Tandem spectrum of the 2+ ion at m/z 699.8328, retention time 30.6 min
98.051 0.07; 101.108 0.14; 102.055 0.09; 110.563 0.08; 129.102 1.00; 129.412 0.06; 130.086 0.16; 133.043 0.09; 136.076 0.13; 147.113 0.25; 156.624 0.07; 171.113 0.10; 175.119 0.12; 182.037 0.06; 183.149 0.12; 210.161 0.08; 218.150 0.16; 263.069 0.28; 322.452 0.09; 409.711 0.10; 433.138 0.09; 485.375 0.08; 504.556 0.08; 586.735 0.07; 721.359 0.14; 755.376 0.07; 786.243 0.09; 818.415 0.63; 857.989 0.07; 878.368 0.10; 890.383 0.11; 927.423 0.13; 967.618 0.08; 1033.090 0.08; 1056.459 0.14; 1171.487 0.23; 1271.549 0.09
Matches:
- KVDEGDYTC[Carbamidomethyl]IAK | 0.99
Elemental formula: C59H95N15O22S; Monoisotopic mass: 1397.6497 Da; Error: +1.0 ppm; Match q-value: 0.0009; Protein's organism: Sparus aurata; Observed mass: 1397.651 Da; Order not shown by the fragments: K1-V2, G5-D6, Y7-I10
Fragment matches:
101.11 → a1
102.06 → imm. E
129.10 → y1-H2O
130.09 → y1-NH3
133.04 → imm. C(cam)
136.08 → imm. Y
147.11 → y1
210.16 → b2-H2O
218.15 → y2
755.38 → y6
890.38 → b8-H2O
927.42 → y8
1056.46 → y9
1171.49 → y10

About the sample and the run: Derived from Sparus aurata. Conditions of this sample: material: liver; trial: net handling; time: 45 days. For digestion, trypsin was used. Instrument = Q Exactive.